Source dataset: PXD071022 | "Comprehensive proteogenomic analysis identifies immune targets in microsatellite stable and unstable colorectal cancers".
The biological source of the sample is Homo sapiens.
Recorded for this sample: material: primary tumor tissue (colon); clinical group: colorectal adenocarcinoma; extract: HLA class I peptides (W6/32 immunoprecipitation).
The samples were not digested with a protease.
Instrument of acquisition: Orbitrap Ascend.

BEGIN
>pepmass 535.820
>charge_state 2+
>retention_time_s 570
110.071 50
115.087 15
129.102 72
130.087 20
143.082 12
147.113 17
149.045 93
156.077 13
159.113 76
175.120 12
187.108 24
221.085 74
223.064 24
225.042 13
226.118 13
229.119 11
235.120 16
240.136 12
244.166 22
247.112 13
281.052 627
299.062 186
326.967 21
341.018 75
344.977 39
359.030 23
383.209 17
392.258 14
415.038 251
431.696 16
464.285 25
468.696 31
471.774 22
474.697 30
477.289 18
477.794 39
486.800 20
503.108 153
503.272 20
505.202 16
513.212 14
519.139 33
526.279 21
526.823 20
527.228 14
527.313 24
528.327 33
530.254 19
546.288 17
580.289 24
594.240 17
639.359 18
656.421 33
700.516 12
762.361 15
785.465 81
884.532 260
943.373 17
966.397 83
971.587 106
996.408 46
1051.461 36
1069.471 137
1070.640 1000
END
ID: SVVEKQRPK (0.90)
PTMs: none
Molecular formula: C46H83N15O14
Calculated mass: 1069.6244 Da
Bond coverage: 6 of 8
From protein: Envoplakin (EVPL, Q92817)
Location: 1181-1189
Observed mass: 1069.625 Da
Order not shown by the fragments: S1-V2, Q6-R7
Interpreted peaks:
147.11	y1
244.17	y2
528.33	y4
656.42	y5
785.47	y6
884.53	y7
187.11	b2
129.10	y1-H2O
130.09	y1-NH3
159.11	a2
527.31	precursor-NH3++
1070.64	precursor